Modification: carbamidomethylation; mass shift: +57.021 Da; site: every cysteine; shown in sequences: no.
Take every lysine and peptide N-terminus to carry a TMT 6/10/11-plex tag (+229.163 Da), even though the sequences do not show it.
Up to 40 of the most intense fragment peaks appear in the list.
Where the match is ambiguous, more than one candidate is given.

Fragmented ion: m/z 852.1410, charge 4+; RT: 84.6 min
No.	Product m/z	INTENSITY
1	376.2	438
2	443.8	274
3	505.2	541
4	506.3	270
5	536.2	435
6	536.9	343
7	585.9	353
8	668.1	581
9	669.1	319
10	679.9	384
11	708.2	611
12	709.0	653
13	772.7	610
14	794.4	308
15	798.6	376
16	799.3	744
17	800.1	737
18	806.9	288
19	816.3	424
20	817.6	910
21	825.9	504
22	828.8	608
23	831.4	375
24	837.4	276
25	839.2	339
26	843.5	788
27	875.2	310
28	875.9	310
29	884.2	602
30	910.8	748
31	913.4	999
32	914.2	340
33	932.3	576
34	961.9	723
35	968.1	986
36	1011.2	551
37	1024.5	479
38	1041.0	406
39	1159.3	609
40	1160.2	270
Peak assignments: {"y(13)^2": 910.8, "y(12)^2": 828.8, "b(13)^2": 932.3, "b(15)^2": 1024.5, "y(1)": 376.2, "y(2)": 536.2, "b(12)^2": 875.2}
Candidate: CNQMFTEGEEMYLQGSTVWHPDCK
Confidence: fairly high, 90%
Alternative assignments: -
Chemical formula: C141[13C]8H223N35[15N]2O46S4
Precursor error: +0.3 ppm
Explained intensity: 18%
Bonds covered: 6 of 23
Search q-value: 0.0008
From protein: Actin-binding LIM protein 1 (Ablim1, Q8K4G5)
Position in protein: 314-337
Residues the ladder does not order: C1-M11, Q14-G15, S16-D22

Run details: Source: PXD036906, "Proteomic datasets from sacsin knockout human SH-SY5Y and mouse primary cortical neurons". The analysed material came from Mus musculus. Protease for the digest: trypsin. Fragmentation technique: CID. Fragment tolerance: 0.5 m/z.